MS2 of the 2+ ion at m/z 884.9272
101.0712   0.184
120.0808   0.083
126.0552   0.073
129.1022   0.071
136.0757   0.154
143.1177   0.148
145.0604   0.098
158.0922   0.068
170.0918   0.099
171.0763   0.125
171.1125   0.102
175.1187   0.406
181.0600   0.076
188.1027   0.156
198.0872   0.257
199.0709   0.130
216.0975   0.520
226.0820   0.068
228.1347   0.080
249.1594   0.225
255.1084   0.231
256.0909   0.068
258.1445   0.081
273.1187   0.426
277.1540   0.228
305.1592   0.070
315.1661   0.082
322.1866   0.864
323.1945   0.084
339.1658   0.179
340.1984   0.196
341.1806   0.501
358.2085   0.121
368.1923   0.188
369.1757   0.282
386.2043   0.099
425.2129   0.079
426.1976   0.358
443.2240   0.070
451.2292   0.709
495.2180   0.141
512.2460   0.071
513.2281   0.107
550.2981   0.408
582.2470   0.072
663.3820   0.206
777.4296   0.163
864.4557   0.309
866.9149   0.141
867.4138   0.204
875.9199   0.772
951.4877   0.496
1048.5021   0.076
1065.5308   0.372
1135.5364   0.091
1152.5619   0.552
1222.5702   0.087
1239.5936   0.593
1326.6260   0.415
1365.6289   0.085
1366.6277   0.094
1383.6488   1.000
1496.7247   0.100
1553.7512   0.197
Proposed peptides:
- QSGLGSSSNSSNLVEFR (prob. 99%)
Modified residues: none; Molecular formula: C72H117N23O29; Calculated mass: 1767.8388 Da; Precursor mass error: +0.6 ppm; Bond coverage: 15 of 16; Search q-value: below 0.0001; Protein match: Proteasomal ubiquitin receptor ADRM1 homolog (Rpn13, Q7K2G1); Protein positions: 5-21; Organism: Drosophila melanogaster; Measured neutral mass: 1767.840 Da
Assigned peaks:
101.0712   0.184 a1
120.0808   0.083 imm. F
126.0552   0.073 n/a
129.1022   0.071 n/a
136.0757   0.154 n/a
143.1177   0.148 int GL-CO
145.0604   0.098 int SG
158.0922   0.068 y1-NH3
170.0918   0.099 n/a
171.0763   0.125 n/a
171.1125   0.102 int GL
175.1187   0.406 y1
181.0600   0.076 n/a
188.1027   0.156 a2
198.0872   0.257 b2-H2O
199.0709   0.130 b2-NH3
216.0975   0.520 b2
226.0820   0.068 n/a
228.1347   0.080 int NL
249.1594   0.225 n/a
255.1084   0.231 b3-H2O
256.0909   0.068 b3-NH3
258.1445   0.081 int SGL
273.1187   0.426 b3
277.1540   0.228 n/a
305.1592   0.070 y2-NH3
315.1661   0.082 int SNL
322.1866   0.864 y2
323.1945   0.084 n/a
339.1658   0.179 n/a
340.1984   0.196 n/a
341.1806   0.501 n/a
358.2085   0.121 a4
368.1923   0.188 b4-H2O
369.1757   0.282 b4-NH3
386.2043   0.099 b4
425.2129   0.079 b5-H2O
426.1976   0.358 b5-NH3
443.2240   0.070 b5
451.2292   0.709 y3
495.2180   0.141 n/a
512.2460   0.071 b6-H2O
513.2281   0.107 b6-NH3
550.2981   0.408 y4
582.2470   0.072 n/a
663.3820   0.206 y5
777.4296   0.163 y6
864.4557   0.309 y7
866.9149   0.141 n/a
867.4138   0.204 n/a
875.9199   0.772 parent-H2O^2
951.4877   0.496 y8
1048.5021   0.076 y9-NH3
1065.5308   0.372 y9
1135.5364   0.091 y10-NH3
1152.5619   0.552 y10
1222.5702   0.087 y11-NH3
1239.5936   0.593 y11
1326.6260   0.415 y12
1365.6289   0.085 y13-H2O
1366.6277   0.094 y13-NH3
1383.6488   1.000 y13
1496.7247   0.100 y14
1553.7512   0.197 y15

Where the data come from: Organism(s): Drosophila melanogaster. Proteolysis was carried out with trypsin. Instrument: Q Exactive, HCD.